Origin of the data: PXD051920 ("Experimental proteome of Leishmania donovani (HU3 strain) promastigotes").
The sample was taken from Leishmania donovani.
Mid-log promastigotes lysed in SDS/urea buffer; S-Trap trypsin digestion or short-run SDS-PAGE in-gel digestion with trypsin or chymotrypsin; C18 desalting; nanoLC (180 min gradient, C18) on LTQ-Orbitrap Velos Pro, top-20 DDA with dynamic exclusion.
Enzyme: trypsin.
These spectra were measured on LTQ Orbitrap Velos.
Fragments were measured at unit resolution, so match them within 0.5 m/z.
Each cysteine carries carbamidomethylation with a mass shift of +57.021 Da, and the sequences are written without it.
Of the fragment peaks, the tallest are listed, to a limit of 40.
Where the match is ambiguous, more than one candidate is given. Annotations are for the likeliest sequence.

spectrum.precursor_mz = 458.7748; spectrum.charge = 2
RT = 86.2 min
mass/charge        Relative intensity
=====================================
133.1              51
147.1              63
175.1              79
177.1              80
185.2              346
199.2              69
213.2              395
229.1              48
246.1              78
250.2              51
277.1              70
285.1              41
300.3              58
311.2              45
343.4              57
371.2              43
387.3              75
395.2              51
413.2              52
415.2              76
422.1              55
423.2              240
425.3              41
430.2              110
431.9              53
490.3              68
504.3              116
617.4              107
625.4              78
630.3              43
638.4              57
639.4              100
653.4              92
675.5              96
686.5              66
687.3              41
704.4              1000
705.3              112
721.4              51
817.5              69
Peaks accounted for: {"147.1": "y1", "185.2": "a2", "213.2": "b2", "229.1": "y2-NH3", "246.1": "y2", "300.3": "b3", "395.2": "b4-H2O", "413.2": "b4", "504.3": "y4", "617.4": "y5", "653.4": "b6-H2O", "686.5": "y6-H2O", "704.4": "y6", "705.3": "y6 M+1", "817.5": "y7"}
Hits:
1. VLSLEEVK | near certain
Calculated mass: 915.5277 Da; Precursor error: +8.0 ppm; Backbone bonds with an ion: 6 of 7; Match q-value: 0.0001; Measured neutral mass: 915.535 Da; Order not shown by the fragments: none